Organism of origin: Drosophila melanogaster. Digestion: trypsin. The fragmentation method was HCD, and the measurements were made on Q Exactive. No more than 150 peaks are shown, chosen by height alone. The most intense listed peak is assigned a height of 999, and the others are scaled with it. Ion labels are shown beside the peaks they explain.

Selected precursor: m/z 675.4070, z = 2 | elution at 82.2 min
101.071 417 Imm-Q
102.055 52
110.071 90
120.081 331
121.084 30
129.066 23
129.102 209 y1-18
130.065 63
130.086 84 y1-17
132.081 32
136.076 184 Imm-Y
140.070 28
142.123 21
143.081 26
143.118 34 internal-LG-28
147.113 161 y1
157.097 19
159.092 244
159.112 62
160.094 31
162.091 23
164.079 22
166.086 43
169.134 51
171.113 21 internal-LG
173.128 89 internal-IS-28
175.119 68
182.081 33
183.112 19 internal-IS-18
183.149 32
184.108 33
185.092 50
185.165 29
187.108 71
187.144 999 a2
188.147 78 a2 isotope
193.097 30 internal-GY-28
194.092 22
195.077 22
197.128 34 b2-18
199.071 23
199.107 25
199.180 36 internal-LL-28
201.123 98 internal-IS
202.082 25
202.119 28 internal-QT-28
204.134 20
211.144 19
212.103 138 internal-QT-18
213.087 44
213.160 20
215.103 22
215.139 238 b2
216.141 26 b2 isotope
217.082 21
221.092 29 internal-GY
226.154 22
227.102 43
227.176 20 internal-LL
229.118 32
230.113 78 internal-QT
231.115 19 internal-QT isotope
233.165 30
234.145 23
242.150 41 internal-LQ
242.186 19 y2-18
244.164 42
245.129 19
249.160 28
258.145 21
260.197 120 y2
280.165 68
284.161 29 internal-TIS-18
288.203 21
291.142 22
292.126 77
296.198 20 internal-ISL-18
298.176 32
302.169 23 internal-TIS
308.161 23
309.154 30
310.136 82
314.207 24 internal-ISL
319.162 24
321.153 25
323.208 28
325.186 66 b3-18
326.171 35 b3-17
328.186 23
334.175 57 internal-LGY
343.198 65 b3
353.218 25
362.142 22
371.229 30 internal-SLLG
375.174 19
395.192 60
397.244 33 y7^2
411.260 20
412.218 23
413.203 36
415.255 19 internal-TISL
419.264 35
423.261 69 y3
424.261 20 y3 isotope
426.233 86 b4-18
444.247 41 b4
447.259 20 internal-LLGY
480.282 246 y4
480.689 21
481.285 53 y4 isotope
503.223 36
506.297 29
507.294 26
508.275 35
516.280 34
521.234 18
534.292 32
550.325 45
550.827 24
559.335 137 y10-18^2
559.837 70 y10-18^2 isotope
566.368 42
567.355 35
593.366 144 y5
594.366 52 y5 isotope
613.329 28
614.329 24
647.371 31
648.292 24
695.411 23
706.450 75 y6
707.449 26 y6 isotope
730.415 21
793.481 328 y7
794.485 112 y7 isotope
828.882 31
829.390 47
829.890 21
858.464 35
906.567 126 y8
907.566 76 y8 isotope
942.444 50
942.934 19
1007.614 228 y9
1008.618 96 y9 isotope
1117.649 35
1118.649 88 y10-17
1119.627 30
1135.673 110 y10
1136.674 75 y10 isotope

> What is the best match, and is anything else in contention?
TLQTISLLGYLK
Confidence: 0.99

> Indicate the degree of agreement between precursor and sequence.
Compared with the calculated m/z (675.4056), the error amounts to +2.1 ppm.

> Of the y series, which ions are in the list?
y1, y2, y3, y4, y5, y6, y7, y8, y9 and y10.

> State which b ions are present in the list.
b2, b3 and b4.